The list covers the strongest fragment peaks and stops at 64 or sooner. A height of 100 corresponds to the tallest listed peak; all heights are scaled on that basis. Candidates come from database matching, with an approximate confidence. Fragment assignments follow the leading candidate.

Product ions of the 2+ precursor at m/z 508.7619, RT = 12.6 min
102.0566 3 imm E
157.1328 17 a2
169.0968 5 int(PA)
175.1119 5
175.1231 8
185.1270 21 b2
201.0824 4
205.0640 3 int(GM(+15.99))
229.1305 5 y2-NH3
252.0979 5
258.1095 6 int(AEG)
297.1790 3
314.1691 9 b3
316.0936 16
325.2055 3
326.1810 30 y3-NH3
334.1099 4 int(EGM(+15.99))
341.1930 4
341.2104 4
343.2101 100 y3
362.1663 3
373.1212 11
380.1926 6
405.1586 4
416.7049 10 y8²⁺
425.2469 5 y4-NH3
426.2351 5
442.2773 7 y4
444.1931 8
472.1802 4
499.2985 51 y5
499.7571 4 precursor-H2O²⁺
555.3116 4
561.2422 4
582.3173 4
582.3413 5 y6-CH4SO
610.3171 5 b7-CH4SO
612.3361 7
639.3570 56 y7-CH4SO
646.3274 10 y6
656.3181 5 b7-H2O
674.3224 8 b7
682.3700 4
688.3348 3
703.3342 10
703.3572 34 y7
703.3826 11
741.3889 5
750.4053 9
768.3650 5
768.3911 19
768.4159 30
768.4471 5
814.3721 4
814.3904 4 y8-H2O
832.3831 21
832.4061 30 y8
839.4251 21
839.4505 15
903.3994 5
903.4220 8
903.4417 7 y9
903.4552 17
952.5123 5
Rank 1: IAEGM(+15.99)GVPAR (confidence 0.99)
Elemental formula: C42H73N13O14S
Theoretical neutral mass: 1015.5121 Da
Precursor mass error: -2.8 ppm
Order not shown by the fragments: P8-R10

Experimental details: The study checks expression of a recombinant fusion protein (MPB70 C-terminal region with the SARS-CoV-2 spike receptor-binding domain) in Mycobacterium bovis BCG. Culture filtrate and cell lysate of parental BCG and recombinant BCG 70C-RBD were separated by SDS-PAGE, and bands near 40 and 60 kDa were analysed by LC-MS/MS. Recorded for this sample: organism: Mycobacterium bovis BCG; medium: Sauton medium; extract: SDS-PAGE gel band, in-gel trypsin digest. Enzyme used for proteolysis: trypsin. The measurements were made on TripleTOF 5600.